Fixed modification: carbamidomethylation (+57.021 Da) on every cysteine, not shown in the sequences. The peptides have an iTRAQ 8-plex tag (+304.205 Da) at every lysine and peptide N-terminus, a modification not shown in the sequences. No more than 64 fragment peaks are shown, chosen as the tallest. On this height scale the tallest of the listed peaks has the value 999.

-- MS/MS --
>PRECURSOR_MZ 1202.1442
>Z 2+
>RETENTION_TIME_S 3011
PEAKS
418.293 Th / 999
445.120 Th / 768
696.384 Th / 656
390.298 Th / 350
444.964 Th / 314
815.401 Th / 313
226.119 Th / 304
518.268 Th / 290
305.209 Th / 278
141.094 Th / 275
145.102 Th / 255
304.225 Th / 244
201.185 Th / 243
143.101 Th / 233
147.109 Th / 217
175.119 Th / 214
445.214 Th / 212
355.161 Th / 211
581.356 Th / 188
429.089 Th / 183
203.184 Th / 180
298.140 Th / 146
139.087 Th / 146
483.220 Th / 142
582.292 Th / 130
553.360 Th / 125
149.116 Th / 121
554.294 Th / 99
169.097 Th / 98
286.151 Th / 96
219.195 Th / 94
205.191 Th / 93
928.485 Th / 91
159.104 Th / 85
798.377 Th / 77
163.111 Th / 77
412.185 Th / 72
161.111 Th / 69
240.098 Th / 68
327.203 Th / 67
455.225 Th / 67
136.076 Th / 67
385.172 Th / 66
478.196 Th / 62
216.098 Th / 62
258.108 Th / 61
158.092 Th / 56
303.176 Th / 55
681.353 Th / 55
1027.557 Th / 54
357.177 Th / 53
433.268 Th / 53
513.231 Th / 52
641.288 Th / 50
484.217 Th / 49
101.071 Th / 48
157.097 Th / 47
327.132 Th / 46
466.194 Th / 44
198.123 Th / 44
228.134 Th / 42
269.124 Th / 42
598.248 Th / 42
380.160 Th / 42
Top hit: IYDPQEGAVVVLPAESQQR (prob. 99%)
Mods: only the fixed ones
Chemical formula: C99[13C]7H171N28[15N]O34
Calculated monoisotopic mass: 2402.2748 Da
Error: -0.4 ppm
Explained intensity: 51%
Backbone bonds with an ion: 9 of 18
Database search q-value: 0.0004
Observed mass: 2402.274 Da
Marked peaks:
418.293 b1+
696.384 b3+
390.298 a1+
815.401 y7+
518.268 y4+
305.209 cleaved tag
175.119 y1+
355.161 int. PQE
581.356 b2+
298.140 int. PAE
483.220 int. PQEGA
582.292 int. PQEGAV
553.360 a2+
286.151 y2-NH3+
928.485 y8+
798.377 y7-NH3+
412.185 int. PQEG
240.098 int. EGA-H2O
327.203 int. GAVV
136.076 imm(Y)
385.172 int. PAES
258.108 int. EGA
158.092 y1-NH3+
303.176 y2+
1027.557 y9+
357.177 int. EGAV
513.231 int. PAESQ
641.288 int. PAESQQ
484.217 int. PQEGA 13C
101.071 imm(Q)
228.134 int. GAV

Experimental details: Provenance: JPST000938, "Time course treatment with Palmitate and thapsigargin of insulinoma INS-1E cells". Organism of origin: Rattus rattus. Sample details: material: INS-1E insulinoma cells; strain: INS-1E. Proteolysis: trypsin. Instrument and fragmentation method: LTQ Orbitrap Velos, HCD.